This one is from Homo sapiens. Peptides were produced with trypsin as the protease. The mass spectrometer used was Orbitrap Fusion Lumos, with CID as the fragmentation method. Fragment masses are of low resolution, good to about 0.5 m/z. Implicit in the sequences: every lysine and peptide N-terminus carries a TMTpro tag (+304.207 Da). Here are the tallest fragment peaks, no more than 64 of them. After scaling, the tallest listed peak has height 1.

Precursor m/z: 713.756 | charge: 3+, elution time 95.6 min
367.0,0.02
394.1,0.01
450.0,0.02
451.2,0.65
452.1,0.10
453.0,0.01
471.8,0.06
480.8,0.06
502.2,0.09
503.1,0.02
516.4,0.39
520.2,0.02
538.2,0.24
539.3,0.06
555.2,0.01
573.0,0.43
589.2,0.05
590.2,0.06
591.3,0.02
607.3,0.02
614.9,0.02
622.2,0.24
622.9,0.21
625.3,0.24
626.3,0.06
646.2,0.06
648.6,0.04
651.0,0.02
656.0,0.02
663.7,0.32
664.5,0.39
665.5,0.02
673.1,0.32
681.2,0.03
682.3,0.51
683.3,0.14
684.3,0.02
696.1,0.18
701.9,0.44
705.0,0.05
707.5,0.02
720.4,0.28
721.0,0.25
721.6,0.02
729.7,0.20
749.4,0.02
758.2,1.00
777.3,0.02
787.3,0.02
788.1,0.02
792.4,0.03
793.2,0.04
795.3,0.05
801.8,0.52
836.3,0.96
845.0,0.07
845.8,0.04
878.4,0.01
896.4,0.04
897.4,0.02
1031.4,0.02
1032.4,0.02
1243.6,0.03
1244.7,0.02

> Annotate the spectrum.
451.2 → y1
452.1 → y1 isotope
516.4 → b8^2+
538.2 → y2
539.3 → y2 isotope
573.0 → b9^2+
590.2 → b3
591.3 → b3 isotope
622.2 → b10^2+
625.3 → y3
626.3 → y3 isotope
663.7 → b11-H2O^2+
673.1 → b11^2+
682.3 → y4
720.4 → b12-H2O^2+
729.7 → b12^2+
758.2 → b13^2+
792.4 → b14-H2O^2+
795.3 → y5
801.8 → b14^2+
845.0 → b15^2+
896.4 → y6
897.4 → y6 isotope
1031.4 → b8
1032.4 → b8 isotope
1243.6 → b10
1244.7 → b10 isotope

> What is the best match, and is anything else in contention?
AVDPSSVALVTLGSSK, probability 0.99

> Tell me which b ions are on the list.
b3, b8, b9, b10, b11, b12, b13, b14 and b15.